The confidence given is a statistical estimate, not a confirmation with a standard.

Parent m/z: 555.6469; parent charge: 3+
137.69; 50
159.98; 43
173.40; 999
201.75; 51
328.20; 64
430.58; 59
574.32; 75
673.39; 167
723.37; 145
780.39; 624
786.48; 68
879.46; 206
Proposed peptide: VLELFALVGDSFVGAK (prob. 90%)
Elemental formula: C79H125N17O22
Matched intensity: 47%
Cleavages seen: 4 of 15
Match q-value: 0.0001
Species: Ferrimicrobium acidiphilum
Observed mass: 1663.919 Da
Interpreted peaks:
673.39,b6
723.37,y7
780.39,y8
786.48,b7
879.46,y9

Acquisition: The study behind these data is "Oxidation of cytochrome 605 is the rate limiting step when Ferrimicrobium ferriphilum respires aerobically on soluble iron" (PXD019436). The analysed material came from Ferrimicrobium acidiphilum DSM 19497. The sample: run type: fraction series; strain: DSM 19497; material: cells; fraction: basic reverse phase fraction 08. Peptides were produced with trypsin as the protease. These are HCD spectra acquired on Orbitrap Fusion.